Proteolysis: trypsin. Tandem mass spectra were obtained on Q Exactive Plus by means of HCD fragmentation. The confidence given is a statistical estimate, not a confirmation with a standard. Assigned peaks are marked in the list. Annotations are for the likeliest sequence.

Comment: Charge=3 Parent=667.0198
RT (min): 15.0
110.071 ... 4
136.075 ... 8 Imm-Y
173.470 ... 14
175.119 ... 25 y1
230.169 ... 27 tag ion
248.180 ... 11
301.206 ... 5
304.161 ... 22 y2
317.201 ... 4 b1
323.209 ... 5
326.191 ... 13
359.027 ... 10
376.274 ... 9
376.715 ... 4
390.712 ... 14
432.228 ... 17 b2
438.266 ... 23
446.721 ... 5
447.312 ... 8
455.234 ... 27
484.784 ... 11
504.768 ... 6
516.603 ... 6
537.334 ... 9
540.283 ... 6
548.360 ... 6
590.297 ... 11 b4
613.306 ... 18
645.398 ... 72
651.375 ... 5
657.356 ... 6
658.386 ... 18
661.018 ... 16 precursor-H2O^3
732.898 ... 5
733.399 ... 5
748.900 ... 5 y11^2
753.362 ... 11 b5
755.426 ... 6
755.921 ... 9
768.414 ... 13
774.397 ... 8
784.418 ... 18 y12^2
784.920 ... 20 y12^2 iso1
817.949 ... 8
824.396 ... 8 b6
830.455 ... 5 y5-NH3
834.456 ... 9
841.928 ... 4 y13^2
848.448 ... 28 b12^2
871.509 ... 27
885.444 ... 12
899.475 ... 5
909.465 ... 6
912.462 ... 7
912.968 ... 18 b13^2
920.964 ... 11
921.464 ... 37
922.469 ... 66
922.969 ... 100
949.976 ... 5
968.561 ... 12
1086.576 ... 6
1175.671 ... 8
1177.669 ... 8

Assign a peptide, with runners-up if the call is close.
#1 [TMT6plex]-SDASYASQLK[TMT6plex]GEER (firm, 99%)

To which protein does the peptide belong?
Putative thiamin pyrophosphate binding protein (CTHT_0021400, G0S3I7, Chaetomium thermophilum), residues 455 to 468.